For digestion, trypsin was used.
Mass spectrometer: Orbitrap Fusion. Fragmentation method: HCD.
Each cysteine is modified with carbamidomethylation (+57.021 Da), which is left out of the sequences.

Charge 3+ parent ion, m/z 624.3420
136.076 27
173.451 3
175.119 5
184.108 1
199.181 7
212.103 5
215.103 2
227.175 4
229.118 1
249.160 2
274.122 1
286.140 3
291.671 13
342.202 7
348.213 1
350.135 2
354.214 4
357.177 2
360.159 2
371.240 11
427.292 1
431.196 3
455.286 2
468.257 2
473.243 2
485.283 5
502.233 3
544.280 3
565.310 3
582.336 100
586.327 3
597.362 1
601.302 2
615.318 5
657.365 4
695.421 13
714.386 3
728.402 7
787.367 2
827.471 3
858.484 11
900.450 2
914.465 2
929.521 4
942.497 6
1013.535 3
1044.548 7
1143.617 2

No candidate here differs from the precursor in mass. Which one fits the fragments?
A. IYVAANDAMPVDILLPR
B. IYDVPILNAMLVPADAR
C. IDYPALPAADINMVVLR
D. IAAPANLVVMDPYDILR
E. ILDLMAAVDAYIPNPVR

E

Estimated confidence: high, 99%
Marked peaks: 582.336: y5; 136.076: immonium Y; 291.671: y5²⁺; 695.421: y6; 858.484: y7; 371.240: y3; 728.402: b7; 199.181: a2; 342.202: b3; 1044.548: y9; 942.497: b9; 212.103: internal PN; 485.283: y4; 175.119: y1; 657.365: b6; 354.214: y3-NH3; 929.521: y8; 227.175: b2; 1013.535: b10; 827.471: b8; 565.310: y5-NH3; 431.196: internal DLMA; 286.140: internal AVD; 586.327: b5; 357.177: internal AAVD; 215.103: internal VD; 473.243: internal LDLM; 360.159: internal DLM; 350.135: internal DAY; 1143.617: y10; 455.286: b4; 468.257: y4-NH3; 229.118: internal LD; 348.213: y6²⁺; 274.122: internal MAA; 184.108: internal PN-CO; 427.292: a4